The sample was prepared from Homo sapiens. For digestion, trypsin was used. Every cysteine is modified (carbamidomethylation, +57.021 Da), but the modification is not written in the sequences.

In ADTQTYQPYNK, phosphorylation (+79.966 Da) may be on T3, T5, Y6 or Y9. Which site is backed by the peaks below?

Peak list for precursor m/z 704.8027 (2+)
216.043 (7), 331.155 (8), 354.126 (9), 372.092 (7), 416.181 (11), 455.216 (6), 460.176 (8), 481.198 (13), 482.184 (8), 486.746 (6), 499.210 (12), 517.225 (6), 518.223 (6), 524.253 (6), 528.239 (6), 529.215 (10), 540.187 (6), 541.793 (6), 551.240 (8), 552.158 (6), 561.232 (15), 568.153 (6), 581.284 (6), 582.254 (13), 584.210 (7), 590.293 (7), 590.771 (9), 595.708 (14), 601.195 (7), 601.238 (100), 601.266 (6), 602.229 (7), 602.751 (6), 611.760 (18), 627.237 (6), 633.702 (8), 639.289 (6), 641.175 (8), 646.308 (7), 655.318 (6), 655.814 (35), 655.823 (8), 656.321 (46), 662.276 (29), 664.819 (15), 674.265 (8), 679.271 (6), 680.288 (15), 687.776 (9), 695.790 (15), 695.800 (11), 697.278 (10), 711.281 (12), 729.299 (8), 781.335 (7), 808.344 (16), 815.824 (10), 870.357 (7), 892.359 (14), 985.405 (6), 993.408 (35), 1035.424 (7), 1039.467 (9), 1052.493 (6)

What is seen for y(4) at 601.238, b(6) at 680.288 and b(7) at 808.344 fits Y9 and does not fit Y6. Modification at Y9 explains y(4) at 601.238, b(6) at 680.288 and b(7) at 808.344; modification at T5 does not. y(4) at 601.238, b(7) at 808.344 and y(7) at 993.408 will fit Y9 but will not fit T3. Y9 is the modified position, so the peptide reads ADTQTYQPY(+79.97)NK.

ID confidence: 90%
Labelled peaks:
| m/z | ion |
|---|---|
| 216.04 | immonium Y(ph) |
| 416.18 | b(4) |
| 499.21 | b(5)-H2O |
| 517.23 | b(5) |
| 561.23 | y(8)++ |
| 584.21 | y(4)-NH3 |
| 601.24 | y(4) |
| 602.75 | y(9)-H2O++ |
| 611.76 | y(9)++ |
| 662.28 | b(6)-H2O |
| 680.29 | b(6) |
| 695.79 | parent-H2O++ |
| 729.30 | y(5) |
| 808.34 | b(7) |
| 892.36 | y(6) |
| 993.41 | y(7) |